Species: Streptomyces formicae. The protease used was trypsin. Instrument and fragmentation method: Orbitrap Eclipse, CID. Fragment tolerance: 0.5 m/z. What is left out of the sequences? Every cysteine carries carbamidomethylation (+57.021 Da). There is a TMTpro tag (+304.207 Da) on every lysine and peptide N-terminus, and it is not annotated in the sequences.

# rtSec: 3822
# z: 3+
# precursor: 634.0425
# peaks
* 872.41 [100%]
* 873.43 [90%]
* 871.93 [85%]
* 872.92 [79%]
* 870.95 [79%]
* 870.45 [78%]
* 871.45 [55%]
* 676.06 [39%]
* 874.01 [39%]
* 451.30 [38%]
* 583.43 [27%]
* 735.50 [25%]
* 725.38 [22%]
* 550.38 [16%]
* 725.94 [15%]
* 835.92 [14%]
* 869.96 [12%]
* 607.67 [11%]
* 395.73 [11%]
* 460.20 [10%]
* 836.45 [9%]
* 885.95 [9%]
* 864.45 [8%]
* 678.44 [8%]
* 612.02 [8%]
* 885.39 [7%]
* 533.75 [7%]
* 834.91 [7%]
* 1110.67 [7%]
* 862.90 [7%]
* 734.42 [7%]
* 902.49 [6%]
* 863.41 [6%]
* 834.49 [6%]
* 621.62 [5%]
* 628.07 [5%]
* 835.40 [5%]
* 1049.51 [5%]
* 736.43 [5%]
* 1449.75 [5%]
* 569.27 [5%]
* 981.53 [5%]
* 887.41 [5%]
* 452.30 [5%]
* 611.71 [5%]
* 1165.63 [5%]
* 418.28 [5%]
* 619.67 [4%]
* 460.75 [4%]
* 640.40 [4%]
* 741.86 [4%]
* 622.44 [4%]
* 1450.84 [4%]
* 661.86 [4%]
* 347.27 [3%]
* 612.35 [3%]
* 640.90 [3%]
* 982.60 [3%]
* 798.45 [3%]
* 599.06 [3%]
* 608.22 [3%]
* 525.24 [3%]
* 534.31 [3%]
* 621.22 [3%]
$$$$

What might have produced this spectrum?
ITRDEFVGGAVK
ID confidence: 0.99

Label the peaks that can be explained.
b4++ 395.73, b1 418.28, y1 451.30, y1 M+1 452.30, b5++ 460.20, b6++ 533.75, y2 550.38, b7++ 583.43, b8++ 612.02, y3 621.62, b9++ 640.40, b10++ 676.06, y4 678.44, b11++ 725.38, y5 735.50, y5 M+1 736.43, y11++ 741.86, y6 834.49, b5-NH3 902.49, y7 981.53, y7 M+1 982.60, y8 1110.67, b7 1165.63, b11 1449.75, b11 M+1 1450.84

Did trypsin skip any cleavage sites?
1, namely after R3.

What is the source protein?
Putative calcium binding protein (KY5_3550c, A0A291QAI0), residues 76 to 87.